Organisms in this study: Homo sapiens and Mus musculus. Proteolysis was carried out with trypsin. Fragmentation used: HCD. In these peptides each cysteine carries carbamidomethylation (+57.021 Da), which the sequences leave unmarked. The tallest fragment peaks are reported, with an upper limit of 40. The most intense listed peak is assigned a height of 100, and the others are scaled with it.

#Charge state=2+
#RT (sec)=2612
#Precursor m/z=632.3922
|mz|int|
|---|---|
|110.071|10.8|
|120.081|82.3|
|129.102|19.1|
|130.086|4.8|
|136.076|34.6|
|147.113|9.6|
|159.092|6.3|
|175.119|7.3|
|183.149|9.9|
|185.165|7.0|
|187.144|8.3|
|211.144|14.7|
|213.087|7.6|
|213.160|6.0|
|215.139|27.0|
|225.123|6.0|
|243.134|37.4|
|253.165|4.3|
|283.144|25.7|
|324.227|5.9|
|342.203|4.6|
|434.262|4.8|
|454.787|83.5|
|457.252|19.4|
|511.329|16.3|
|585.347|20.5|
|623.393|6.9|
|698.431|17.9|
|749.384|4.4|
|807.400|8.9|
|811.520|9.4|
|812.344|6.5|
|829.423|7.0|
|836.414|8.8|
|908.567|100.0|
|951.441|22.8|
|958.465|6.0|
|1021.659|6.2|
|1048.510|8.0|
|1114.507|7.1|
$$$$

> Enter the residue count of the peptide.
11 residues.

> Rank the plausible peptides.
ELLPLIKPQGR
Assignment confidence: 0.99

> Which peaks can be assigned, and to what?
175.119 y1
183.149 internal LP-CO
211.144 internal LP
215.139 a2
225.123 b2-H2O
243.134 b2
324.227 internal LLP
454.787 y8²⁺
457.252 y4
511.329 y9²⁺
585.347 y5
623.393 p-H2O²⁺
698.431 y6
811.520 y7
908.567 y8
1021.659 y9

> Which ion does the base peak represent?
Identity of m/z 908.567: y8 - the last 8 residues (PLIKPQGR), charge 1+.

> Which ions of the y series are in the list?
y1, y4, y5, y6, y7, y8 and y9.

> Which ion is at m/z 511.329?
Ion y9²⁺ is the peak at m/z 511.329: the last 9 residues (LPLIKPQGR), charge 2+.